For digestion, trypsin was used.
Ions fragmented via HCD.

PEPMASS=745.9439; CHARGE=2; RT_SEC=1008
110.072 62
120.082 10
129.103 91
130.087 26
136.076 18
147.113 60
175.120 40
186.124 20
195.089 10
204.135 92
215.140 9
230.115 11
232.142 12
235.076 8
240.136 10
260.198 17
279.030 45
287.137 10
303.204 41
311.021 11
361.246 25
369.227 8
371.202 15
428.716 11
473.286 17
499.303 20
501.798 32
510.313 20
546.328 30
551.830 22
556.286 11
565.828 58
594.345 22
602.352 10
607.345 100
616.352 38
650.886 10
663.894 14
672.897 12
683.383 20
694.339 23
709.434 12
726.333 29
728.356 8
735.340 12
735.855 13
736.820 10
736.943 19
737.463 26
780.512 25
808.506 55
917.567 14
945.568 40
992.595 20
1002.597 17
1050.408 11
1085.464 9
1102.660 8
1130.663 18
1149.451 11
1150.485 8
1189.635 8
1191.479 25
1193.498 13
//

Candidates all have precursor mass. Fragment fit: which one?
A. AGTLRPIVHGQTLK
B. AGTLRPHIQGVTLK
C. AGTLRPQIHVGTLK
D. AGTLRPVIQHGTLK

Result: A, AGTLRPIVHGQTLK.

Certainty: near certain
Ions assigned: y1 = 147.113; y2 = 260.198; y3 = 361.246; y5 = 546.328; y6 = 683.383; y9 = 992.595; b3 = 230.115; b5 = 499.303; b7 = 709.434; b8 = 808.506; b9 = 945.568; b9^2+ = 473.286; b10 = 1002.597; b10^2+ = 501.798; b11^2+ = 565.828; b12^2+ = 616.352; b13^2+ = 672.897; y1-18 = 129.103; y1-17 = 130.087; b12-18^2+ = 607.345; b13-18^2+ = 663.894; a8 = 780.512; a9 = 917.567; precursor-18^2+ = 736.943; internal HG = 195.089; internal TL = 215.140; internal GQT = 287.137; immonium H = 110.072